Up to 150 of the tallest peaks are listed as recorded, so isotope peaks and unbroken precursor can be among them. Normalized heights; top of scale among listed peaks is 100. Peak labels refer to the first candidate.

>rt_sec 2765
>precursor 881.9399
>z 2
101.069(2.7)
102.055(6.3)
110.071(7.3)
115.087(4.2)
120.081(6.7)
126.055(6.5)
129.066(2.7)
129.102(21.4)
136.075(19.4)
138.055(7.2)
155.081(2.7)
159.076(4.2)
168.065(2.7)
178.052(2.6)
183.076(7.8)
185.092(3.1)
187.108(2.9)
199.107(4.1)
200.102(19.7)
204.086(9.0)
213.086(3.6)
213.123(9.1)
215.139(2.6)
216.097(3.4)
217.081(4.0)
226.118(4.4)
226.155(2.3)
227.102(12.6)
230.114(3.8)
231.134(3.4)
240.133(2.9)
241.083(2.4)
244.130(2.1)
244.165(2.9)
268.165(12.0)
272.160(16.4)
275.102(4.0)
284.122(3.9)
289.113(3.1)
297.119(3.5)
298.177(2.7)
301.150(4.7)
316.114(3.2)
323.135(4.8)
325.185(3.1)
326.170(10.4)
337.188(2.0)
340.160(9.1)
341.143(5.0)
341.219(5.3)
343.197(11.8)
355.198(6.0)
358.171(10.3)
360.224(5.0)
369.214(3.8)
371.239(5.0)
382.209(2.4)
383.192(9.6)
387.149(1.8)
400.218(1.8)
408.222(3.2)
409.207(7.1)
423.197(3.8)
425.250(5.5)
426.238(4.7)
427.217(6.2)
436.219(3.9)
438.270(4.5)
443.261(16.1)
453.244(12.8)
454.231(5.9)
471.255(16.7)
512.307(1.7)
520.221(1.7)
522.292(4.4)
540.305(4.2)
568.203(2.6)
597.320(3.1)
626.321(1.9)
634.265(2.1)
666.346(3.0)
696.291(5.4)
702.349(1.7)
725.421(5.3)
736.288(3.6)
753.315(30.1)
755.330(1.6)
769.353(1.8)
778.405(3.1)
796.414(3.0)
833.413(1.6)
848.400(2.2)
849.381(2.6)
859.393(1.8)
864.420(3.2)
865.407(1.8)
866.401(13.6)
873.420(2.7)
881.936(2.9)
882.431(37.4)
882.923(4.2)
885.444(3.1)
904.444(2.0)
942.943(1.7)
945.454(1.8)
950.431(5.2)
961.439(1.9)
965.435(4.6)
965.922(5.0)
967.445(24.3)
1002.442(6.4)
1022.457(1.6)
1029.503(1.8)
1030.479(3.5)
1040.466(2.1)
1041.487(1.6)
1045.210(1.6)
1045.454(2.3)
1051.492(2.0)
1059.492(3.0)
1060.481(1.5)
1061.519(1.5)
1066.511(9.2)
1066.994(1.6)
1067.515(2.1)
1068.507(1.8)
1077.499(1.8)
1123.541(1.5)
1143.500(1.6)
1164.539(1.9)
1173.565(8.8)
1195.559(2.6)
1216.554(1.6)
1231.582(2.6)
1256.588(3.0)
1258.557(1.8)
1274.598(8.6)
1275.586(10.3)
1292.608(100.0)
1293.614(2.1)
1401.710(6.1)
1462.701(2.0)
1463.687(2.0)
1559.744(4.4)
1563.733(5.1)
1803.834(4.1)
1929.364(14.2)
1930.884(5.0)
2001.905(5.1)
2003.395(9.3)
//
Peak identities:
  568.203 y5
  696.291 y6
  753.315 y7
  866.401 y8
  967.445 y9
  1066.511 y10
  1195.559 y11
  1292.608 y12
  1462.701 y14
  200.102 b2
  301.150 b3
  358.171 b4
  471.255 b5
  796.414 b8
  102.055 y1-H2O
  216.097 y2-H2O
  217.081 y2-NH3
  736.288 y7-NH3
  848.400 y8-H2O
  849.381 y8-NH3
  950.431 y9-NH3
  1274.598 y12-H2O
  1275.586 y12-NH3
  183.076 b2-NH3
  284.122 b3-NH3
  340.160 b4-H2O
  341.143 b4-NH3
  453.244 b5-H2O
  454.231 b5-NH3
  778.405 b8-H2O
  443.261 a5
  873.420 precursor-NH3++
  881.936 precursor++
  159.076 internal-TG
  199.107 internal-PE-CO
  215.139 internal-TI
  227.102 internal-PE
  230.114 internal-QT
  268.165 internal-GLP
  272.160 internal-TGL
  289.113 internal-SSN
  326.170 internal-PEV
  369.214 internal-TGLP
  400.218 internal-QTGL
  427.217 internal-PEVT
  540.305 internal-PEVTI
  597.320 internal-PEVTIG
  1067.515 y10 isotope
  1293.614 y12 isotope
Call: AQTGLPEVTIGKC(+57.02)SSNT, probability 0.99
Modified residues: carbamidomethylation on C13
Elemental formula: C72H123N21O28S
Monoisotopic mass: 1761.8567 Da
Explained intensity: 50%
Protein match: BPI fold-containing family A member 2 (Bpifa2, P07743)
Organism: Mus musculus
Precursor neutral mass: 1761.865 Da

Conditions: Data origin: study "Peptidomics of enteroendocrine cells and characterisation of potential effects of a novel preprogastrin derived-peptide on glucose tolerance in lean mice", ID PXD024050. Taxonomy: Mus musculus. Peptidomics of mouse enteroendocrine cells (FACS-purified NeuroD1/YFP-positive cells), gastrointestinal tissue and primary intestinal culture supernatants to identify novel gut-derived peptides. Designs include regional comparison along the gut, basal versus forskolin/IBMX/glucose-stimulated secretion, and lean versus high fat diet-fed mice. Selected candidate peptides were then tested in vivo for effects on glucose tolerance. A protease was not used on the sample before the peptides were measured. Spectrometer: Q Exactive.